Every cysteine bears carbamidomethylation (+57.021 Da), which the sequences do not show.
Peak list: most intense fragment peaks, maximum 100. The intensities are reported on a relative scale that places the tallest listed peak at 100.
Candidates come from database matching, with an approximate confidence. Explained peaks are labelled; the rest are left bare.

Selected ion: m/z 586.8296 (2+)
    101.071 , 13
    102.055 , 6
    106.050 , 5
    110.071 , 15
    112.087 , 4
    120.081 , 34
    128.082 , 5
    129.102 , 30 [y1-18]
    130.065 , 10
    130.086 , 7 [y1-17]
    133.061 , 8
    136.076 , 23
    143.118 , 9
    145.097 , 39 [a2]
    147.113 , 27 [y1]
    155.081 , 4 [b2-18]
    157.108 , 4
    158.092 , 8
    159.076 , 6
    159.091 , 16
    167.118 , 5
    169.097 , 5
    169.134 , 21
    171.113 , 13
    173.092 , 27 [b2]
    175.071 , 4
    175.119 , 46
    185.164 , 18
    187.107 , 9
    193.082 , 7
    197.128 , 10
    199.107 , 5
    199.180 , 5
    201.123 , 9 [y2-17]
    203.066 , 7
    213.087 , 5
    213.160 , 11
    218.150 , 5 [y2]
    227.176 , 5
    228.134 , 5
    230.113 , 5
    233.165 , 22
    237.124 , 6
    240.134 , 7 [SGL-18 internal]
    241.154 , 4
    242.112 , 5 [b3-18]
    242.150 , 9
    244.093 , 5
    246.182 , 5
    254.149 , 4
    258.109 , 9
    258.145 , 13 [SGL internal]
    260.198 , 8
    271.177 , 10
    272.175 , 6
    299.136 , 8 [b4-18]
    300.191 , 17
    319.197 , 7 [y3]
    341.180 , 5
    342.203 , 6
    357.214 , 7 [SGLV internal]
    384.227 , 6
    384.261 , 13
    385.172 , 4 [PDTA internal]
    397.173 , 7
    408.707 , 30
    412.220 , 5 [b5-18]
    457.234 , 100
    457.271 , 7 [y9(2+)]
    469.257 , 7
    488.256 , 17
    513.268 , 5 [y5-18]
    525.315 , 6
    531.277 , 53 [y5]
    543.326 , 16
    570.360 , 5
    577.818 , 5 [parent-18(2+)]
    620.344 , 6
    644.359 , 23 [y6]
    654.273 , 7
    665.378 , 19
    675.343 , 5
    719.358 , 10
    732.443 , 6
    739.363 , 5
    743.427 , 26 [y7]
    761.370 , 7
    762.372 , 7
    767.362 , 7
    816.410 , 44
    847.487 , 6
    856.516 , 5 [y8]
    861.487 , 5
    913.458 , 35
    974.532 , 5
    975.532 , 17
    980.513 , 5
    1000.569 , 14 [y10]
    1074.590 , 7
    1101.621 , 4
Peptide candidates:
  TASGLVIPDTAK	99%
Chemical formula: C51H89N13O18; Bonds covered: 9 of 11; From protein: Co-chaperonin GroES (groES, P9WPE5); Position in protein: 24-35; Organism: Mycobacterium tuberculosis; Neutral mass: 1171.645 Da

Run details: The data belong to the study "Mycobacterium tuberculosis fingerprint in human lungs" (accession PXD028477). Species listed for the study: Homo sapiens and Mycobacterium tuberculosis H37Rv. Proof-of-concept study testing whether pulmonary tuberculosis can be diagnosed from exhaled breath condensate (EBC) by detecting Mycobacterium tuberculosis lipids, lipoarabinomannan and proteins. Label-free proteomics compared individual EBCs from smear-positive adult TB patients and culture- or smear-positive children with healthy adults, healthy children and adults with bacterial pneumonia, and followed some children during anti-TB treatment. Sample details: material: exhaled breath condensate; extract: total protein, trypsin digest. The peptides come from proteins digested with trypsin. Spectra from Q Exactive HF-X.